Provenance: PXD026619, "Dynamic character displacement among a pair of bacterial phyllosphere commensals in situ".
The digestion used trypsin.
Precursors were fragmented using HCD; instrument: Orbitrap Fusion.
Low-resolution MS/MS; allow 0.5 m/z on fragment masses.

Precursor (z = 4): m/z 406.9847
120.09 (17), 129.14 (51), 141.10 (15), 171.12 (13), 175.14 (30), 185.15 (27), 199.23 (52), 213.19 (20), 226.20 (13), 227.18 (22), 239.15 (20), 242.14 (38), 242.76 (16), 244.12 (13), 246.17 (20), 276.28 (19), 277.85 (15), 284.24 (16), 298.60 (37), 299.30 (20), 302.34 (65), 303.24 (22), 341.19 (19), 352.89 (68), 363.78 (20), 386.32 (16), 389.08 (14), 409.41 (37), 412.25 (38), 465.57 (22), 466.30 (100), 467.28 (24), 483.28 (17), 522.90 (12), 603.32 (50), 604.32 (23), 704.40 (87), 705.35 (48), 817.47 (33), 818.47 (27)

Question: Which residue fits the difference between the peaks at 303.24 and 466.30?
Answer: The spacing comes out at 163.06. That corresponds to tyrosine (Y), residue mass 163.06.

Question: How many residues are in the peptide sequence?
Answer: A total of 14 residues.

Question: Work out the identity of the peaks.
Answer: 175.14 [y1] | 303.24 [y2] | 466.30 [y3] | 603.32 [y4] | 302.34 [y4^2] | 704.40 [y5] | 352.89 [y5^2] | 817.47 [y6] | 409.41 [y6^2] | 284.24 [b3] | 412.25 [b4] | 483.28 [b5] | 242.14 [b5^2] | 141.10 [a2] | 467.28 [y3 isotope] | 604.32 [y4 isotope] | 705.35 [y5 isotope]

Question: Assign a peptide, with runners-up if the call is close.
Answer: APDKAVLLITHYQR
Assignment confidence: very high

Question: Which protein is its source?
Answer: Cysteine desulfurase (sufC, A0A147IWG6, Sphingomonas sanguinis), residues 194 to 207 (shared; other genes: 2).